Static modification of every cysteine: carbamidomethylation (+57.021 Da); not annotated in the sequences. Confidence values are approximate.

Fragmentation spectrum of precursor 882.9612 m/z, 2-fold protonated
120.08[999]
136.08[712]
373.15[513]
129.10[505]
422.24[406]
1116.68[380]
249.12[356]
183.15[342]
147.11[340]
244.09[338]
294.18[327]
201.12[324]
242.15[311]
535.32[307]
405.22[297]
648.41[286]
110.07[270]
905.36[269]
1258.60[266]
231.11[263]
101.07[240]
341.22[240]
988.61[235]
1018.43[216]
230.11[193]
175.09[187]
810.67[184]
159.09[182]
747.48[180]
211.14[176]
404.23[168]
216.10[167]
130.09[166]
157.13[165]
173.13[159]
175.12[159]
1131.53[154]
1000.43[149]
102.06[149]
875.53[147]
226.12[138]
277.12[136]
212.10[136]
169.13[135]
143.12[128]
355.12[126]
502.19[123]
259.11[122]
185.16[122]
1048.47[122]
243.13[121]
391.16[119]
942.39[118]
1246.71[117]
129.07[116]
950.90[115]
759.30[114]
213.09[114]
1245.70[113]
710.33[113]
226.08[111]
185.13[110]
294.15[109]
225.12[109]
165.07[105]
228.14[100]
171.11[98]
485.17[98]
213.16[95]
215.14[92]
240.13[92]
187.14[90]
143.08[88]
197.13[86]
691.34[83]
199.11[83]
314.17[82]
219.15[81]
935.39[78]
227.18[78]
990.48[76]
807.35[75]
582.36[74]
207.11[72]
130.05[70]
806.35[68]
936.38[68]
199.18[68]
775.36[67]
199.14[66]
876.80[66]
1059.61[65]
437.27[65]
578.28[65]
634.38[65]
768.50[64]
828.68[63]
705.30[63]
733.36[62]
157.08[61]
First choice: EFNEEGALQVLIQFK (0.50); EFNEEGALQVLLQFK (0.50)
The I/L forms fit the peaks equally well.
Assigned peaks (best match):
120.08  imm(F)
373.15  b3-H2O+
129.10  y1-H2O+
422.24  y3+
1116.68  y10+
249.12  a2+
147.11  y1+
294.18  y2+
242.15  internal GAL
535.32  y4+
405.22  y3-NH3+
648.41  y5+
101.07  imm(Q)
341.22  internal LQV
988.61  y8+
747.48  y6+
404.23  y3-H2O+
130.09  y1-NH3+
1000.43  b9-H2O+
102.06  a1+
875.53  y7+
277.12  b2+
502.19  b4-H2O+
259.11  b2-H2O+
391.16  b3+
759.30  b7-H2O+

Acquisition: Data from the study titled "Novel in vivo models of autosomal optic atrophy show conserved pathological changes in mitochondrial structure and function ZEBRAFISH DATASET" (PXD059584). Sample source (organism): Danio rerio. Experimental condition: material: larval heads. Proteolysis: trypsin. Data acquired on Q Exactive. Fragments with a clear isotope pattern were recalculated as singly charged ions.